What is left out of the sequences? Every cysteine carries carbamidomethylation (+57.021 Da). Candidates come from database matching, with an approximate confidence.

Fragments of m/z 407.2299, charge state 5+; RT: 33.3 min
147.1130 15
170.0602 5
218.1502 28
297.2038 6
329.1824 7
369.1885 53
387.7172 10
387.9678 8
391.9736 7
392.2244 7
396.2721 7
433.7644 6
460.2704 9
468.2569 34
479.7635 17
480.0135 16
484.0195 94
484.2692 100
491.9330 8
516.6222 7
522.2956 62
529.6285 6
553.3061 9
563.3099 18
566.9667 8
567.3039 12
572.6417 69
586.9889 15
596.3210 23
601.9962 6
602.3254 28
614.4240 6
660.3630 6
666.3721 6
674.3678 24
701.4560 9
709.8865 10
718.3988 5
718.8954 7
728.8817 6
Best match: VPRDWREQVLRHIEAK
Confidence in the match: 0.90
Mods: none | Molecular formula: C90H146N30O24 | Calculated monoisotopic mass: 2031.1126 Da | Precursor error: +0.2 ppm | Bonds covered: 5 of 15 | Protein: Erbin (ERBIN, Q96RT1) | Observed mass: 2031.113 Da | Residues the ladder does not order: V1-D4, W5-V9, L10-R11, H12-E14
Identified fragments:
147.1130,y1
218.1502,y2
329.1824,y3-H2O
369.1885,internal-PRD
433.7644,y7++
468.2569,b4
522.2956,y12+++
709.8865,b11-NH3++
718.3988,b11++
718.8954,b11++ isotope

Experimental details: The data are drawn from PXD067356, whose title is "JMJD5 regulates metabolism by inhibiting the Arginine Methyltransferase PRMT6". Species in the dataset: Homo sapiens and Mus musculus. Recorded for this sample: genotype: JMJD5 wild type. Proteins were digested with trypsin. The peptide ions were fragmented by HCD; the mass spectrometer was Orbitrap Fusion Lumos.